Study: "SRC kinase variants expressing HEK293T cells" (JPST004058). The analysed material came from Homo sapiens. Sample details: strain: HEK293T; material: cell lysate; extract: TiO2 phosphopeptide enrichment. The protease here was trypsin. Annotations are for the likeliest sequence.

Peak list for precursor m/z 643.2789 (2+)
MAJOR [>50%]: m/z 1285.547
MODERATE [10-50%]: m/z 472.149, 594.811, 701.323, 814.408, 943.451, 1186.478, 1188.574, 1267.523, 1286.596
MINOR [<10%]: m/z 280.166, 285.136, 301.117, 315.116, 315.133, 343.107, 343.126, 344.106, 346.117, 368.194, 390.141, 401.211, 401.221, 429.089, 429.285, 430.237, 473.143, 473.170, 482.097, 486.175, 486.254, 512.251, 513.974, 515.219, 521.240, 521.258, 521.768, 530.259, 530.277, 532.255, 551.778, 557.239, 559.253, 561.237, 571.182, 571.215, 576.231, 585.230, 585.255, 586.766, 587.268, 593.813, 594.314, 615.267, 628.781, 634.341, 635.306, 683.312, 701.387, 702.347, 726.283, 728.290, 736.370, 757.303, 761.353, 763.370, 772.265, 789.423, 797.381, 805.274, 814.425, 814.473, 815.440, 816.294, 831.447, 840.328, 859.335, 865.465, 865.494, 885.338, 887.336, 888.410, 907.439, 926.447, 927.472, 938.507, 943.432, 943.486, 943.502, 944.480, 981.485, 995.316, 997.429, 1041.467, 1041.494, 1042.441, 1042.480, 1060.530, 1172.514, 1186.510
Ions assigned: 401.211 -> y3 +PER; 530.259 -> y4 +E; 701.323 -> y6 +GN; 814.408 -> y7 +L; 943.451 -> y8 +E; 1186.478 -> y9 +Y[+79.9663]; 343.107 -> b2 +VY[+79.9663]; 472.149 -> b3 +E; 585.230 -> b4 +L; 885.338 -> b7 +GNE; 512.251 -> y4-H2O; 683.312 -> y6-H2O; 797.381 -> y7-NH3; 315.116 -> a2; 557.239 -> a4; 1285.547 -> parent; 301.117 -> internal-GNE
Proposed peptide: VY[+79.9663]ELGNEPER (confidence 99%)
Formula: C52H81N14O22P | Theoretical neutral mass: 1284.5387 Da | Precursor mass error: +3.5 ppm | Matched intensity: 49% | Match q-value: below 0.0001 | Protein: AT-rich interactive domain-containing protein 1B (ARID1B, Q8NFD5) | Protein positions: 1130-1139 | Species: Homo sapiens | Precursor neutral mass: 1284.543 Da | Order taken from the database: G5-N6, P8-R10